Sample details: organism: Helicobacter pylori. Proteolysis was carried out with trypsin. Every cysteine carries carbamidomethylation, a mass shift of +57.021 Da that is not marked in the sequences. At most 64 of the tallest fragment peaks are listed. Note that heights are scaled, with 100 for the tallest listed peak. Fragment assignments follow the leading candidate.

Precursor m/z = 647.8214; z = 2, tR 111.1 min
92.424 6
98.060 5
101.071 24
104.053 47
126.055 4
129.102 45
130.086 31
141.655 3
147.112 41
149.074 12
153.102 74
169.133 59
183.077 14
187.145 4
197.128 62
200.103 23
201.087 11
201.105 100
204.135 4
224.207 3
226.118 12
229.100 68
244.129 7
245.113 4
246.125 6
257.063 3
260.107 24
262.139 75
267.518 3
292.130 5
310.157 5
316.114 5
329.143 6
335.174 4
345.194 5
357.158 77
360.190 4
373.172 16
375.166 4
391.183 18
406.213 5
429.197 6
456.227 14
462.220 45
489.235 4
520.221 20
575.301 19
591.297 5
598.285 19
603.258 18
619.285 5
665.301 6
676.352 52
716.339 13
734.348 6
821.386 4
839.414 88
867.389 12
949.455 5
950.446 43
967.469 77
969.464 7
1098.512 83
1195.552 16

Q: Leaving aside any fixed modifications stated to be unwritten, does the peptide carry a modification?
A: No, none.

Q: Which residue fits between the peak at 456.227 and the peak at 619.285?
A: The spacing of 163.058 matches tyrosine (Y), whose residue mass is 163.063.

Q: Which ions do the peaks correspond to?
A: imm(Q) at 101.071, imm(M) at 104.053, y1-H2O at 129.102, y1-NH3 at 130.086, y1 at 147.112, a2 at 169.133, int. AE-H2O at 183.077, b2 at 197.128, int. AE at 201.087, int. PM-CO at 201.105, int. PM at 229.100, y2-H2O at 244.129, y2-NH3 at 245.113, int. MQ at 260.107, y2 at 262.139, int. QY at 292.130, b3-H2O at 310.157, int. AED at 316.114, int. PMQ at 357.158, y3-H2O at 373.172, y3 at 391.183, int. IAED at 429.197, b4 at 456.227, y4 at 462.220, int. PMQY at 520.221, y5 at 575.301, a5 at 591.297, y10++ at 598.285, b5 at 619.285, y6 at 676.352, int. PMQYTI at 734.348, y7 at 839.414, y8-H2O at 949.455, y8-NH3 at 950.446, y8 at 967.469, y9 at 1098.512, y10 at 1195.552

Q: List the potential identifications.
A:
1. VPMQYTIAEDK, high

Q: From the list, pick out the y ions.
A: y1, y2, y3, y4, y5, y6, y7, y8, y9 and y10.

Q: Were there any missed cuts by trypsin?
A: None present.

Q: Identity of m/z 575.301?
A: The peak at m/z 575.301 is the ion y5, which here means the last 5 residues (IAEDK), charge 1+.

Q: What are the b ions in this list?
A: b2, b4 and b5.